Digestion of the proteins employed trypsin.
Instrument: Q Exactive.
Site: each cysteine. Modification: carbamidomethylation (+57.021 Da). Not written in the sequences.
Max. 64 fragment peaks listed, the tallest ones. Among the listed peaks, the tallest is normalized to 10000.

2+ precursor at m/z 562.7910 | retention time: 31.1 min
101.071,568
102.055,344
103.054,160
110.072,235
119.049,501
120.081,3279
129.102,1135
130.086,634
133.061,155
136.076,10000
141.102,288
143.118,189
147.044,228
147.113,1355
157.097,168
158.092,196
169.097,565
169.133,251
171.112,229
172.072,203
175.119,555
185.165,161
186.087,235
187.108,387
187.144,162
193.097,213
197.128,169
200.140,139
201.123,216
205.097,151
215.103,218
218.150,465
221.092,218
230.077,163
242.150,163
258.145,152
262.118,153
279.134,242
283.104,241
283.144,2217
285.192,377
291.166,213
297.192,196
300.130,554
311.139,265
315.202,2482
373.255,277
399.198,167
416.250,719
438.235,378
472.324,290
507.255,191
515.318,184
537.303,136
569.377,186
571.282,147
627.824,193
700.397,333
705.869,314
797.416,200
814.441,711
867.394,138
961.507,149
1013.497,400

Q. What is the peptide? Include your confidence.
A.
1. YFNGQVTPAK (near certain, 99%)

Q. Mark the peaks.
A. 101.071 is immonium Q; 120.081 is immonium F; 129.102 is y1-H2O; 130.086 is y1-NH3; 136.076 is immonium Y; 141.102 is internal-PA-CO; 147.113 is y1; 158.092 is internal-GQ-CO; 169.097 is internal-PA; 172.072 is internal-NG; 186.087 is internal-GQ; 200.140 is y2-H2O; 201.123 is y2-NH3; 218.150 is y2; 262.118 is internal-FN; 283.144 is a2; 297.192 is y3-H2O; 300.130 is internal-NGQ; 311.139 is b2; 315.202 is y3; 399.198 is internal-NGQV; 416.250 is y4; 515.318 is y5; 700.397 is y7; 797.416 is y8-NH3; 814.441 is y8; 961.507 is y9

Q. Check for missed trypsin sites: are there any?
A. No missed cleavages.